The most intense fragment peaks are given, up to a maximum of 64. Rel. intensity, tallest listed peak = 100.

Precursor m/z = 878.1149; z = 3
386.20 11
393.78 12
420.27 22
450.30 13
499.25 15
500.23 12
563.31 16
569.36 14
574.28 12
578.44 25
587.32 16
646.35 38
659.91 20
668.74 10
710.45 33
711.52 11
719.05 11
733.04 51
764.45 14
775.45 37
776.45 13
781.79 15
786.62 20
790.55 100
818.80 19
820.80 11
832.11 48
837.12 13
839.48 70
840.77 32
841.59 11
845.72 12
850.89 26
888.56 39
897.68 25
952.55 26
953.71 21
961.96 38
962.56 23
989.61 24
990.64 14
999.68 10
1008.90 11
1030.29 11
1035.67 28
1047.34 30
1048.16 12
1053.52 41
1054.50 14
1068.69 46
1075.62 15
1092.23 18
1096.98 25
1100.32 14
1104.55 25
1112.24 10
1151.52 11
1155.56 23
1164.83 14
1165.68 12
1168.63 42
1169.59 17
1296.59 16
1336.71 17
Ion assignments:
y4: 450.30
y5: 563.31
y6: 710.45
y7: 839.48
y7++: 420.27
y8: 952.55
y9: 1053.52
y10: 1168.63
y11: 1296.59
y18++: 1030.29
b4: 786.62
b4++: 393.78
b6: 999.68
b8++: 587.32
b9: 1336.71
b10++: 733.04
b11++: 790.55
b12++: 840.77
b13++: 897.68
b14++: 961.96
b16++: 1092.23
b7-H2O: 1068.69
b12-H2O++: 832.11
b13-H2O++: 888.56
b15++ or y9-H2O: 1035.67
y6 isotope: 711.52
y9 isotope: 1054.50
y10 isotope: 1169.59
Candidate: [iTRAQ8plex]-LRPDVNSSYQDTLEFLM[Oxidation]AGR (confidence 99%)
Modified residues: an iTRAQ 8-plex tag on the N-terminus and oxidation on M17
Molecular formula: C107[13C]7H182N31[15N]O37S
Calculated mass: 2631.3270 Da
Intensity explained: 57%
Bond coverage: 12 of 19
Measured neutral mass: 2631.323 Da

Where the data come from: Sample from Rattus rattus. Protease for the digest: trypsin. Mass spectrometer: LTQ Orbitrap Velos. Fragmentation method: CID. Fragments were measured at unit resolution, so match them within 0.5 m/z.